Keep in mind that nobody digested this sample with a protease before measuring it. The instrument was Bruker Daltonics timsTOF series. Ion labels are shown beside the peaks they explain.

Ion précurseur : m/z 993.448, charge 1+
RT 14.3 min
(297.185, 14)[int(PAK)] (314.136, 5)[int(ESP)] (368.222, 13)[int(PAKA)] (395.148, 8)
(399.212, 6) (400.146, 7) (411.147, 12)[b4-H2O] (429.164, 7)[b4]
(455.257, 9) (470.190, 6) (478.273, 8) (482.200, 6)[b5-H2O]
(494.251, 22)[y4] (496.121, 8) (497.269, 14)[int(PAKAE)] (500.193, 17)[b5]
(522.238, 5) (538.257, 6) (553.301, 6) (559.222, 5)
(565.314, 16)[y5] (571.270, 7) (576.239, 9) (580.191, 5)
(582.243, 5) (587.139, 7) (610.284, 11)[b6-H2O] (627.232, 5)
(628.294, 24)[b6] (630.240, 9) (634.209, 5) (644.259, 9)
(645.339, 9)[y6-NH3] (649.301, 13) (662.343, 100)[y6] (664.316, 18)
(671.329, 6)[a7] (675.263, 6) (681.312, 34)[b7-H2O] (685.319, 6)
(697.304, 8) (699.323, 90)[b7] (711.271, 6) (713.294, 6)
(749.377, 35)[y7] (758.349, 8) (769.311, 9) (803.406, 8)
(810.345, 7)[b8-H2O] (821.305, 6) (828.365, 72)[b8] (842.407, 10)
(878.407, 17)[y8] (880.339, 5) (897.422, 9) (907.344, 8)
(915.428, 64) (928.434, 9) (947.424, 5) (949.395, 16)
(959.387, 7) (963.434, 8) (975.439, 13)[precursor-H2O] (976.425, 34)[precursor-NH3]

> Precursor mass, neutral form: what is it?
Neutral mass = 1 × (m/z − 1.00728) = 992.441 Da.

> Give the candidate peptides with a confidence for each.
#1 DESPAKAEF (99%)

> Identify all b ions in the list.
b4, b5, b6, b7 and b8.

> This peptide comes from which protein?
Protein transport protein Sec24B (SEC24B, O95487), residues 1232 to 1240.

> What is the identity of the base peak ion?
m/z 662.343 is due to y6, that is, the last 6 residues (PAKAEF), charge 1+.

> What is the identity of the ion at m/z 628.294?
m/z 628.294 is labelled b6, which refers to the first 6 residues (DESPAK), charge 1+.